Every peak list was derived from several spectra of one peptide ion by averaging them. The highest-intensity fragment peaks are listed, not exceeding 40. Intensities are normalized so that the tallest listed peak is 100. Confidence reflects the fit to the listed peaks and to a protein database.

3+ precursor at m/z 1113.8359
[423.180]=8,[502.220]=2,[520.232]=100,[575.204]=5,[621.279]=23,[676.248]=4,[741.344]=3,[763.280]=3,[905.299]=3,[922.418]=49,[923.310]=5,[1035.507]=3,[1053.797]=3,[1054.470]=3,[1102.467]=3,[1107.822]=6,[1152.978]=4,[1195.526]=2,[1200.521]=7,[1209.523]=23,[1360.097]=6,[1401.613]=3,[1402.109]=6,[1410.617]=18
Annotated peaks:
y4: 423.180
y5: 520.232
y6: 621.279
y9: 922.418
y10: 1035.507
b5: 575.204
b6: 676.248
b7: 763.280
b8: 923.310
b20++: 1102.467
b21++: 1152.978
b22++: 1209.523
b25++: 1360.097
b26++: 1410.617
y5-H2O: 502.220
b8-H2O: 905.299
b22-H2O++: 1200.521
b26-H2O++: 1401.613
b26-NH3++: 1402.109
parent-H2O+++: 1107.822
First choice: DIC[Carbamidomethyl]GETSC[Carbamidomethyl]PATGDFVLSHQQTLPGFTPPGSY - 90%
Chemical formula: C145H215N37O50S2

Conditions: The sample originates from Zea mays. Frag. method: CID.